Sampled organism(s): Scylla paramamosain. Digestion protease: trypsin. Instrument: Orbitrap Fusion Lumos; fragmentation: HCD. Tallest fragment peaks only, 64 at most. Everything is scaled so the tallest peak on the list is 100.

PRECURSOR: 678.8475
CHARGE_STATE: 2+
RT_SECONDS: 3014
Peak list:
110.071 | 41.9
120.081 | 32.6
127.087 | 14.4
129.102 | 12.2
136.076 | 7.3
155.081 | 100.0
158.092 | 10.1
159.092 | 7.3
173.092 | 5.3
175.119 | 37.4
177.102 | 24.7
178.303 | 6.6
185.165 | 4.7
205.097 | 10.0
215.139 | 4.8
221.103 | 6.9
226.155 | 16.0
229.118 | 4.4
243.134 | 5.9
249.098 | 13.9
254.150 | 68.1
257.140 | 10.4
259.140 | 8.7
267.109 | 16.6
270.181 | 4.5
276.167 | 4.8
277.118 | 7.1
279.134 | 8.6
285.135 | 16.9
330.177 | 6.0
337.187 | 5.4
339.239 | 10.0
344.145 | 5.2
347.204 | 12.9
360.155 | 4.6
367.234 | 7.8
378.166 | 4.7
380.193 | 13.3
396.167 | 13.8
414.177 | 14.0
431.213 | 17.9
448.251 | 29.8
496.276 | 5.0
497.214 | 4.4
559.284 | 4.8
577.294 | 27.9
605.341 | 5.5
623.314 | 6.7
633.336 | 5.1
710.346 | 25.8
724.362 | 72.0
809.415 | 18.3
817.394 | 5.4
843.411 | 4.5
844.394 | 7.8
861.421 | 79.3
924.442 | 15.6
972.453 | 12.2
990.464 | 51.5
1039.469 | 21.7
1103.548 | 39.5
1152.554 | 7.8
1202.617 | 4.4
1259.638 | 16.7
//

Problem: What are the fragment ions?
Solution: 175.119 (y1 +R), 276.167 (y2 +T), 347.204 (y3 +A), 448.251 (y4 +T), 577.294 (y5 +E), 724.362 (y6 +F), 861.421 (y7 +H), 431.213 (y7^2+), 990.464 (y8 +E), 1103.548 (y9 +L), 1202.617 (y10 +V), 1259.638 (y11 +G), 155.081 (b2 +PG), 254.150 (b3 +V), 367.234 (b4 +L), 496.276 (b5 +E), 633.336 (b6 +H), 158.092 (y1-17), 259.140 (y2-17), 330.177 (y3-17), 559.284 (y5-18), 843.411 (y7-18), 844.394 (y7-17), 972.453 (y8-18), 127.087 (a2), 226.155 (a3), 339.239 (a4), 605.341 (a6), 173.092 (internal TA), 215.139 (internal LE-28), 243.134 (internal LE), 249.098 (internal EH-18), 257.140 (internal HF-28), 267.109 (internal EH), 270.181 (internal GVL), 277.118 (internal FE), 285.135 (internal HF), 360.155 (internal FET-18), 378.166 (internal FET), 380.193 (internal LEH), 396.167 (internal EHF-18), 414.177 (internal EHF), 110.071 (imm. H), 120.081 (imm. F)

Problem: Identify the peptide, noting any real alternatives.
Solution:
  PGVLEHFETATR: 99%

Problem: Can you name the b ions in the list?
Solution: b2, b3, b4, b5 and b6.